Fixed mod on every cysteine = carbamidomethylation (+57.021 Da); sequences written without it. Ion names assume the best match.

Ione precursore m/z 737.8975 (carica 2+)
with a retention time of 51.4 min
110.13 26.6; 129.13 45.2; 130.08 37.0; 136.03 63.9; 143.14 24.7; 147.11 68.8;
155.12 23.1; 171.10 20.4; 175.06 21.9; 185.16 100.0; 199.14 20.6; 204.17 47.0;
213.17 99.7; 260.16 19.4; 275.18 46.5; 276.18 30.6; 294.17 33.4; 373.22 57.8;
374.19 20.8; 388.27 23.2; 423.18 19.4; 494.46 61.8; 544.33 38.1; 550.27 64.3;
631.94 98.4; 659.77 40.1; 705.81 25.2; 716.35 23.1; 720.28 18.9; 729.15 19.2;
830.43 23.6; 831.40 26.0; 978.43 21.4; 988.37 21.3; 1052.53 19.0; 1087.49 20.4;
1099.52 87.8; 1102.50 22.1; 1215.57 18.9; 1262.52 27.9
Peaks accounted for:
mz,ion
147.11,y1 +K
260.16,y2 +L
373.22,y3 +L
1099.52,y9
550.27,y9(2+)
1262.52,y10 +Y
631.94,y10(2+)
213.17,b2 +IV
494.46,b8(2+)
1102.50,b9 +D
1215.57,b10 +L
129.13,y1-H2O
185.16,a2
830.43,a7
729.15,prec-H2O(2+)
136.03,imm(Y)
374.19,y3 M+1
Top hit: IVYPNDREDLLK (high, 99%)
PTMs: none
Molecular formula: C66H107N17O21
Precursor mass error: -1.6 ppm
Explained intensity: 59%
Measured neutral mass: 1473.780 Da
Order taken from the database: I1-V2, P4-E8

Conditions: Sampled organism(s): Salmonella phage SPN3US. Digestion of the proteins employed trypsin. Instrument used: Orbitrap Fusion Lumos. Fragment m/z values are accurate only to about 0.5.